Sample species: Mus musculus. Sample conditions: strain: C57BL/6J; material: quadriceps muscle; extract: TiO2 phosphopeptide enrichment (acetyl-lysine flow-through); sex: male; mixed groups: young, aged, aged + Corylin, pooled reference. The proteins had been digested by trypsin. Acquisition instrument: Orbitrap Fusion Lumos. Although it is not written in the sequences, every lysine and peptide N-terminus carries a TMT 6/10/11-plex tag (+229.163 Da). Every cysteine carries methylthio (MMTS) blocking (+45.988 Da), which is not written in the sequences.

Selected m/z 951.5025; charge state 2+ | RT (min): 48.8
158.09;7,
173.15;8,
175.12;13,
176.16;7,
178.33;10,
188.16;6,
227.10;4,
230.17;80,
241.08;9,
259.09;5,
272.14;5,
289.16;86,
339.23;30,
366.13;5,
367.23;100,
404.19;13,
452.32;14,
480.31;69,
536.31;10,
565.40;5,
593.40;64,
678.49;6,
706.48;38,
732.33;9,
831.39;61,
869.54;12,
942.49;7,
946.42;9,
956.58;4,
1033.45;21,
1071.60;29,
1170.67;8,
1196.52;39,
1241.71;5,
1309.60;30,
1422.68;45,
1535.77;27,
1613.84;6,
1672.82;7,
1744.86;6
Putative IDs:
  HILIYSDVAQEDGGR (prob. 0.99)
Mass error: +3.1 ppm; Explained intensity: 93%; Bond coverage: 12 of 14; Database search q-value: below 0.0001; Source protein: Myosin-binding protein C, fast-type (Mybpc2, Q5XKE0); Taxon: Mus musculus; Precursor neutral mass: 1900.990 Da
Peak labels:
367.23,b1+
289.16,y3+
230.17,tag ion
480.31,b2+
593.40,b3+
831.39,y8+
1422.68,y13+
1196.52,y11+
706.48,b4+
1309.60,y12+
339.23,a1+
1071.60,b7+
1535.77,y14+
1033.45,y10+
452.32,a2+
404.19,y4+
175.12,y1+
869.54,b5+
536.31,b7++
732.33,y7+
946.42,y9+
1170.67,b8+
942.49,precursor-H2O++
158.09,y1-NH3+
678.49,a4+
1613.84,b12+
366.13,int YSD
1241.71,b9+
565.40,a3+
272.14,y3-NH3+
956.58,b6+